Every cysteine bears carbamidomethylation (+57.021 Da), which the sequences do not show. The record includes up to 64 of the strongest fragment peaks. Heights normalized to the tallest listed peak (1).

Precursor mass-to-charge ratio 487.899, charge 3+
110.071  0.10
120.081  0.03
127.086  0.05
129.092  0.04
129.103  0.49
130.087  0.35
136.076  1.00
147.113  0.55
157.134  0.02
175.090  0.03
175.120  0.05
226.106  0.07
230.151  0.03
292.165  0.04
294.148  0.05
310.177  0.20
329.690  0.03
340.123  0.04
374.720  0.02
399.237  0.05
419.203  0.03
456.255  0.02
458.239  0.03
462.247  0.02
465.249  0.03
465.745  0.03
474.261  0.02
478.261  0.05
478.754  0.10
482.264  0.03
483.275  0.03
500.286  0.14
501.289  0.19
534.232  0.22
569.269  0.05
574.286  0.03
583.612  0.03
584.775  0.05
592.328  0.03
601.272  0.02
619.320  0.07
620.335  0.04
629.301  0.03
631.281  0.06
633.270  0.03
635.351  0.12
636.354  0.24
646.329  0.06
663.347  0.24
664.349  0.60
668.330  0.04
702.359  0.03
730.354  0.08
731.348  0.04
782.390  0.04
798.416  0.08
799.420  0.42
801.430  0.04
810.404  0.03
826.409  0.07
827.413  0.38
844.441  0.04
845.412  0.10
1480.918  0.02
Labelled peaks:
147.11 → y1 +K
294.15 → y2 +M(ox)
633.27 → y5 +HSD
419.20 → b3 +RFD
534.23 → b4 +D
631.28 → b5 +P
730.35 → b6 +V
584.78 → b10^2
129.10 → y1-H2O
130.09 → y1-NH3
230.15 → y2-CH4SO
569.27 → y5-CH4SO
702.36 → a6
731.35 → prec^2
340.12 → int(HSD)
110.07 → imm H
120.08 → imm F
Best hit: RFDDPVVHSDM(ox)K
P(correct): 0.98
Modifications: oxidation on M11
Formula: C62H96N18O21S
Theoretical neutral mass: 1460.6718 Da
Share of listed intensity explained: 31%
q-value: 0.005
Protein match: Heat shock cognate 71 kDa protein-like (LOC110089618, A0A6J0VCT5)
Protein positions: 77-88
Taxon: Pogona vitticeps
Measured neutral mass: 1460.675 Da
Order not fixed by the main ion series: R1-D3, H8-D10
Likely also present: RLETYYK/2 at m/z 486.76, with y2 310.18, b3 399.24, b4 500.29, y4 574.29, b5 663.35, b6 826.41

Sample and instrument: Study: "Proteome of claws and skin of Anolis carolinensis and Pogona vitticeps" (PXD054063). The study covers Anolis carolinensis and Pogona vitticeps. The sample: material: back skin. Protein digestion was performed with trypsin. Instrument: Orbitrap Exploris 480, HCD.